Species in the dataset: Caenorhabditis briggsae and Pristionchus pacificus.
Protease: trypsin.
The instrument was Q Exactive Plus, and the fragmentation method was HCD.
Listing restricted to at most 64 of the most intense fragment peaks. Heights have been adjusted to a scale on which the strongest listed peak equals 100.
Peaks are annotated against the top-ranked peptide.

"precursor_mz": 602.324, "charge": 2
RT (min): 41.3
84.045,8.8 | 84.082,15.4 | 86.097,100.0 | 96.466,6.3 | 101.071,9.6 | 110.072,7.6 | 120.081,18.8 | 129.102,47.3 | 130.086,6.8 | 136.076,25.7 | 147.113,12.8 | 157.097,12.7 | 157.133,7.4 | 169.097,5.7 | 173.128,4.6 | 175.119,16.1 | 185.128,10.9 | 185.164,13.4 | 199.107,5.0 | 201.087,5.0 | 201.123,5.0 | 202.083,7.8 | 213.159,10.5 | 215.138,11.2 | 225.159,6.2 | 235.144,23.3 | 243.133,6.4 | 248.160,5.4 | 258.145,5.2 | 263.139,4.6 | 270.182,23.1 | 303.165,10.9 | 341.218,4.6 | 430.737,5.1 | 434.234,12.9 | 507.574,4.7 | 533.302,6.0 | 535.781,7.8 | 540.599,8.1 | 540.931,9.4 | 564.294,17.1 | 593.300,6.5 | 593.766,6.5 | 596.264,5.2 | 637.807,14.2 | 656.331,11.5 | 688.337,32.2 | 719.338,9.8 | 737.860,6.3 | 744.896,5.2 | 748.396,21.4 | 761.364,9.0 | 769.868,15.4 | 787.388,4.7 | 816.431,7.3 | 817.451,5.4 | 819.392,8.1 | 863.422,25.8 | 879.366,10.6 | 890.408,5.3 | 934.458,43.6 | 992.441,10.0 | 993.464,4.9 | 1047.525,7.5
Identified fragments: 175.119 [y1 +R], 434.234 [y4 +SAT], 533.302 [y5 +V], 748.396 [y7 +SQ], 863.422 [y8 +D], 934.458 [y9 +A], 157.097 [b2 +GV], 270.182 [b3 +I], 341.218 [b4 +A], 129.102 [a2], 258.145 [int VSA], 84.045 [imm Q-NH3], 86.097 [imm L/I], 101.071 [imm Q]
Assignment: GVIADSQVSATR
ID confidence: firm, 99%
Lower-ranked matches: nothing close
Molecular formula: C49H86N16O19
Monoisotopic mass: 1202.6255 Da
Share of listed intensity explained: 42%
Bond coverage: 7 of 11
Protein match: NADPH:adrenodoxin oxidoreductase, mitochondrial (WBGene00092872, A0A8R1U3K5)
Location: 375-386
Neutral mass: 1202.633 Da
Order not fixed by the main ion series: G1-V2, S6-Q7, S9-T11